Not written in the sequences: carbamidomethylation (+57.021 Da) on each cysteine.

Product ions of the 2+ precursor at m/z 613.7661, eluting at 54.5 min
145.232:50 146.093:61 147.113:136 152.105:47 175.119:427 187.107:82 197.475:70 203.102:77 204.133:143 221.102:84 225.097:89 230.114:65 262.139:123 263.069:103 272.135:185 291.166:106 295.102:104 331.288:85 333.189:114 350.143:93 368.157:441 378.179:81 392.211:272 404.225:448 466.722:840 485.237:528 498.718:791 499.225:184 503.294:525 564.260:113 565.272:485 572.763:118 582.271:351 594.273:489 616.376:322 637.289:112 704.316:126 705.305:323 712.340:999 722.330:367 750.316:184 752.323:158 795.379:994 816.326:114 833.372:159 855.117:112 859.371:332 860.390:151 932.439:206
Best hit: TEHM[+15.9949]FFGADR
How sure: very high, 99%
Modified residues: oxidation on M4
Precursor error: -0.8 ppm
Cleavages seen: 5 of 9
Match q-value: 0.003
Precursor neutral mass: 1225.518 Da
Residues whose order the peaks leave open: T1-E2, F6-D9
Interpreted peaks:
- y1, 175.119
- a2, 203.102
- y2-18, 272.135
- b3-18, 350.143
- b3, 368.157
- y8-64^2+, 466.722
- y8^2+, 498.718
- y5, 565.272
- y6, 712.340
- y7-64, 795.379
- y7, 859.371
- y8-64, 932.439

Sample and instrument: The study tests whether the histone-fold protein Bd0055 is an abundant chromatin component in the predatory bacterium Bdellovibrio bacteriovorus. Label-free proteomics was done on whole cell extracts of attack-phase cells and on sucrose-gradient fractions (soluble top fraction versus nucleoid fraction) to measure protein abundance and nucleoid enrichment. This deposit holds whole cell extract runs and top-fraction runs, each in duplicate. Experimental condition: organism: Bdellovibrio bacteriovorus; material: cells; extract: whole cell extract; method: Q Exactive, HCD, 120 min gradient. The protease here was trypsin. Frag. method: HCD.